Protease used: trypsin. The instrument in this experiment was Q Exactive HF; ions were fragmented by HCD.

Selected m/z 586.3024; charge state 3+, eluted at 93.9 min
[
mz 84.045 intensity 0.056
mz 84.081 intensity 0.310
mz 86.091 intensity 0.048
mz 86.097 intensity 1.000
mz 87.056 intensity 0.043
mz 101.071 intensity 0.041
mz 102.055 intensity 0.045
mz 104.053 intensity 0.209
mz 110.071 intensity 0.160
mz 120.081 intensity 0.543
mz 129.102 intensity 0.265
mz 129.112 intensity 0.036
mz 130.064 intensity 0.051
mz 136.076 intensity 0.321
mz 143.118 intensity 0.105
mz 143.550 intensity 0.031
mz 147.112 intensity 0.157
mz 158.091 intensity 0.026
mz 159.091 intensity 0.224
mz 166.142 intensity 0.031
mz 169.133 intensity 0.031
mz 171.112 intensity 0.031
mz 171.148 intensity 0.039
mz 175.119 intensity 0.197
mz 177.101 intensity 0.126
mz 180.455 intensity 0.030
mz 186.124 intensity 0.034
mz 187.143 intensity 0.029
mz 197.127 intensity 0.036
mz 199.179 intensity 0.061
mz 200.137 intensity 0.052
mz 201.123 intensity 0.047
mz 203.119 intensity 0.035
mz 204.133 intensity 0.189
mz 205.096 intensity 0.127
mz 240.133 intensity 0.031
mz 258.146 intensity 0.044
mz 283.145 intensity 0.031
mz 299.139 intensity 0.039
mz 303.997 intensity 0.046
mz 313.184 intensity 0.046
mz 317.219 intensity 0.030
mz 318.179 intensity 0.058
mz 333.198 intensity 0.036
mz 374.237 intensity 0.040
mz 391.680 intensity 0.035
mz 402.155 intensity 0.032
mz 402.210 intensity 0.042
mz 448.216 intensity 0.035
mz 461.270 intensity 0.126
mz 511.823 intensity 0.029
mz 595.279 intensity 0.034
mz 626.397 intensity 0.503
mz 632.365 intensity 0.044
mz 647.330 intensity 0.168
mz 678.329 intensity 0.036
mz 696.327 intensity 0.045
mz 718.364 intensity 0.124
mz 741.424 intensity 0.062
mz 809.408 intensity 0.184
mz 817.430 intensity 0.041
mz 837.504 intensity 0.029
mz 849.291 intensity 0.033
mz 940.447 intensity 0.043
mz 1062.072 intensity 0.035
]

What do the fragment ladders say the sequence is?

A neutral mass of 1755.885 Da follows from the precursor at m/z 586.3024 with charge 3+.

The y series goes from the C-terminus, and its starting value is water plus a proton (19.018):
y1 147.112: +128.094 = K
y2 204.133: +57.021 = G
y3 317.219: +113.086 = L/I
y4 374.237: +57.018 = G
y5 461.270: +87.033 = S
y 647.330: +186.060 = a mass that would fit W, or A + D, or E + G
y 718.364: +71.034 = A
y 817.430: +99.066 = V
Remainder from the last y ion to MH+: 939.46 = residues not identified by this step

The b series is read from the N-terminus and starts from a proton (1.007):
b2 186.124: +185.117 = a mass that would fit G + K
b3 333.198: +147.074 = F
b4 448.216: +115.018 = D
b5 595.279: +147.063 = F
b6 696.327: +101.048 = T
b7 809.408: +113.081 = L/I
b8 940.447: +131.039 = M

Sequence with mass gaps: {185.117}FDFTLMVA{186.060}SGLGK. L is written for L/I.

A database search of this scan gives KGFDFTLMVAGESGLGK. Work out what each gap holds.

Gap 185.117 -> KG (185.116)
Gap 186.060 -> GE (186.064)
Its calculated mass is 1755.887 Da, and the precursor gives 1755.885.

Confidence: near certain, 99%
Ions assigned: 84.045 [Imm-E-H2O]; 84.081 [Imm-K-NH3]; 86.097 [Imm-L/I]; 102.055 [Imm-E]; 104.053 [Imm-M]; 120.081 [Imm-F]; 129.102 [y1-H2O+]; 143.118 [internal VA-CO]; 147.112 [y1+]; 158.091 [b3-H2O++]; 171.112 [internal VA]; 177.101 [internal GF-CO]; 186.124 [b2+]; 204.133 [y2+]; 205.096 [internal GF]; 317.219 [y3+]; 333.198 [b3+]; 374.237 [y4+]; 448.216 [b4+]; 461.270 [y5+]; 595.279 [b5+]; 647.330 [y7+]; 678.329 [b6-H2O+]; 696.327 [b6+]; 718.364 [y8+]; 809.408 [b7+]; 817.430 [y9+]; 940.447 [b8+]